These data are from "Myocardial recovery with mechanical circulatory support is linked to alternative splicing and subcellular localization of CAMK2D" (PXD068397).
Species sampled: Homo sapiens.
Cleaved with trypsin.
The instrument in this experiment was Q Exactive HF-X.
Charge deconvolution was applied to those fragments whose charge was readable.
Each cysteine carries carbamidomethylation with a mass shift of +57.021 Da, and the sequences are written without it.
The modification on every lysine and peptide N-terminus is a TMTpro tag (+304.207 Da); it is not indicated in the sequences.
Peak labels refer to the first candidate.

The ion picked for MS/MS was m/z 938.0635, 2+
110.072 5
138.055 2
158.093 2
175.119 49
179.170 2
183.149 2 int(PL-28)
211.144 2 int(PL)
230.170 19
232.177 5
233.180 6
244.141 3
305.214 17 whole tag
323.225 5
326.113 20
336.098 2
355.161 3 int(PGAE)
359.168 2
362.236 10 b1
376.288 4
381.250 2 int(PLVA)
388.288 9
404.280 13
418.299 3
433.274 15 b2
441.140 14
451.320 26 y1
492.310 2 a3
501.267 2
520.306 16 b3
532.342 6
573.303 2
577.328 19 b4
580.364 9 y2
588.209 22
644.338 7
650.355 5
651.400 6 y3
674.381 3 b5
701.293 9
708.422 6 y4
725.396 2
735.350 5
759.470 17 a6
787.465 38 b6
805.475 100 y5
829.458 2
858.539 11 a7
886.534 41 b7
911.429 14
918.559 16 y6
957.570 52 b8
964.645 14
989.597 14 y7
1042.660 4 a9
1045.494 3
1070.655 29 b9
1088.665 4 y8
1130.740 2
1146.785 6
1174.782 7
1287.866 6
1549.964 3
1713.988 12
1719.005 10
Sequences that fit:
#1 GASGPLVALPGAEK (confidence 99%)
Mods: only the fixed ones
Intensity explained: 60%
Cleavages seen: 13 of 13
Protein: Synaptopodin-2 (SYNPO2, Q9UMS6)
Protein's organism: Homo sapiens
Order not shown by the fragments: none